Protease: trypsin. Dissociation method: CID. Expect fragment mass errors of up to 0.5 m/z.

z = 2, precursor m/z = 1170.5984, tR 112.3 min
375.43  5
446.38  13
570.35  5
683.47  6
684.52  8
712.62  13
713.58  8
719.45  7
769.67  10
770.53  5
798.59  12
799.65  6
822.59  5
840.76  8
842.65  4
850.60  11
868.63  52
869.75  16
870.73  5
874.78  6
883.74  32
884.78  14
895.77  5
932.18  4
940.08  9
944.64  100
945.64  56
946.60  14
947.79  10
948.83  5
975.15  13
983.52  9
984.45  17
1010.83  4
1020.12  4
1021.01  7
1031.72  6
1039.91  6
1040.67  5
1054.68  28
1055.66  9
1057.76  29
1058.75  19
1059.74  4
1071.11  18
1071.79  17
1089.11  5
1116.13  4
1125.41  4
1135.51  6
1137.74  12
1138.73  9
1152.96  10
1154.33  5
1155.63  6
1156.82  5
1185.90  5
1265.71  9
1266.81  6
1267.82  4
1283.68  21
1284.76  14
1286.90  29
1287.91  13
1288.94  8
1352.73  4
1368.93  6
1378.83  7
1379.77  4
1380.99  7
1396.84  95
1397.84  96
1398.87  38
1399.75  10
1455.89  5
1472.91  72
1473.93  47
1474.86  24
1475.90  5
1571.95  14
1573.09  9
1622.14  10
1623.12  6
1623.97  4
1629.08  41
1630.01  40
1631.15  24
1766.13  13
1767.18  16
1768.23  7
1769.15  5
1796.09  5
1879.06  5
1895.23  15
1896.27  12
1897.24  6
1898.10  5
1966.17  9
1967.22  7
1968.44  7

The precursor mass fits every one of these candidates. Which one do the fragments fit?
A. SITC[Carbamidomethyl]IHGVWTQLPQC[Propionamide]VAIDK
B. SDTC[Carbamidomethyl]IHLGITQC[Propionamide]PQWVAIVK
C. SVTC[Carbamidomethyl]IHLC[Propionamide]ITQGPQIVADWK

A. b and y ion matches: 29 for A, 2 for B and 1 for C.

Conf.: 90%
Identified fragments: 944.64 = y8; 1397.84 = b12 isotope; 1396.84 = b12; 1472.91 = y12; 945.64 = y8 isotope; 868.63 = b8; 1473.93 = y12 isotope; 1629.08 = y14; 1630.01 = y14 isotope; 883.74 = y15^2; 1286.90 = y11; 1057.76 = y9; 1054.68 = b9; 1283.68 = b11; 1058.75 = y9 isotope; 869.75 = b8 isotope; 1767.18 = y15 isotope; 1895.23 = b16; 1284.76 = b11 isotope; 1571.95 = y13; 446.38 = y4; 1287.91 = y11 isotope; 712.62 = b6; 1766.13 = y15; 1137.74 = b10-H2O; 1896.27 = b16 isotope; 850.60 = b8-H2O; 769.67 = b7; 1265.71 = b11-H2O; 1055.66 = b9 isotope; 940.08 = y16^2; 1966.17 = b17; 1573.09 = y13 isotope; 1138.73 = b10-H2O isotope; 684.52 = a6; 713.58 = b6 isotope; 1378.83 = b12-H2O; 719.45 = y6; 1967.22 = b17 isotope; 1155.63 = b10; 1368.93 = a12; 770.53 = b7 isotope; 375.43 = y3; 1796.09 = b15; 1156.82 = b10 isotope; 1455.89 = y12-NH3; 1879.06 = y16; 1185.90 = y10; 1020.12 = y17^2